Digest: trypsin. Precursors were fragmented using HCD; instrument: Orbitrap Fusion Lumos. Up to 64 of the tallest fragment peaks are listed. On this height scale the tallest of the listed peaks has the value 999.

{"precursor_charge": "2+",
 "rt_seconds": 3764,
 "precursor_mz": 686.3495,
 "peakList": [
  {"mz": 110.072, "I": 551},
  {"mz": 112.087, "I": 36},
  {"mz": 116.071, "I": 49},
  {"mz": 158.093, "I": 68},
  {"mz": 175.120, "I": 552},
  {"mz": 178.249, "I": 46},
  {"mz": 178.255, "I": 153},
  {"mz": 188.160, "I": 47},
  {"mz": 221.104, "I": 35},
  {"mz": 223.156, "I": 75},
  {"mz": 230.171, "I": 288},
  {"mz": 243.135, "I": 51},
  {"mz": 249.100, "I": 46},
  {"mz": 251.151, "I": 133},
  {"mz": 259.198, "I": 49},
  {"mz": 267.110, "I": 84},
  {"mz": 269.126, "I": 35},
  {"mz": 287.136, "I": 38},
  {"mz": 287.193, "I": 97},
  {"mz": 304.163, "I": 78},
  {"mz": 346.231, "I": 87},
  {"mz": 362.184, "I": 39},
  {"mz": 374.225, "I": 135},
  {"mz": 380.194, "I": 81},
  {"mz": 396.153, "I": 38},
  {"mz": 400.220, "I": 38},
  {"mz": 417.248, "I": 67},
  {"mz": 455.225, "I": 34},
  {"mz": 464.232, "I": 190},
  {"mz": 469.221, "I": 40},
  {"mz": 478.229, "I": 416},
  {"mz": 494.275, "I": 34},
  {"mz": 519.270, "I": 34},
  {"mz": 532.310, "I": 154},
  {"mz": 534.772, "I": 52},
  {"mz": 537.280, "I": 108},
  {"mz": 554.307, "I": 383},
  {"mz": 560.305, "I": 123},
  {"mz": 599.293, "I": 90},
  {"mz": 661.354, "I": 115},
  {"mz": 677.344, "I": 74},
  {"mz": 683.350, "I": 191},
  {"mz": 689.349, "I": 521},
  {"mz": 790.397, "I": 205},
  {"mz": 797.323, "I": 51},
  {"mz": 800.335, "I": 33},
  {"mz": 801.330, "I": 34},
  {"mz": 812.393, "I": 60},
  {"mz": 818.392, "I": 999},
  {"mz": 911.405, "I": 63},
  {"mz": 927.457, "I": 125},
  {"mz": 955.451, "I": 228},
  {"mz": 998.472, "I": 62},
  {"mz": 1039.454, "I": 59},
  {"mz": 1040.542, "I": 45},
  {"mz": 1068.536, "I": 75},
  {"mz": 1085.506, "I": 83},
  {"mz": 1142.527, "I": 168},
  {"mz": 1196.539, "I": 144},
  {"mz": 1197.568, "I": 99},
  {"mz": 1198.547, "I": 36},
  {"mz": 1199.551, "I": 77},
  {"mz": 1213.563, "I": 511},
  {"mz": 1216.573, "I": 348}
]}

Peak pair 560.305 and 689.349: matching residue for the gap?
Gap 129.044: glutamate (E), residue mass 129.043.

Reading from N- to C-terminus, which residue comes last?
Arginine, i.e. R.

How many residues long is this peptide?
Length: 9 residues.

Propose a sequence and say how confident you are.
(+229.16)-GSWEEHLER
Confidence: 0.99
Could also be: none

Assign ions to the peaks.
110.072 immonium H, 112.087 immonium R-NH3, 158.093 y1-NH3, 175.120 y1, 223.156 int. HL-CO, 230.171 tag ion, 243.135 int. LE, 249.100 int. EH-H2O, 251.151 int. HL, 259.198 a1, 267.110 int. EH, 287.136 y2-NH3, 287.193 b1, 304.163 y2, 346.231 a2, 362.184 int. EHL-H2O, 374.225 b2, 380.194 int. EHL, 396.153 int. EEH, 400.220 y3-NH3, 417.248 y3, 469.221 b6-H2O 2+, 478.229 b6 2+, 532.310 a3, 534.772 b7 2+, 537.280 y4-NH3, 554.307 y4, 560.305 b3, 599.293 b8 2+, 661.354 a4, 677.344 p-H2O 2+, 683.350 y5, 689.349 b4, 790.397 a5, 812.393 y6, 818.392 b5, 927.457 a6, 955.451 b6, 998.472 y7, 1040.542 a7, 1068.536 b7, 1085.506 y8

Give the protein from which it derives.
Protein serine/threonine phosphatase (Dhaf_3847, B8FS75), residues 209 to 217.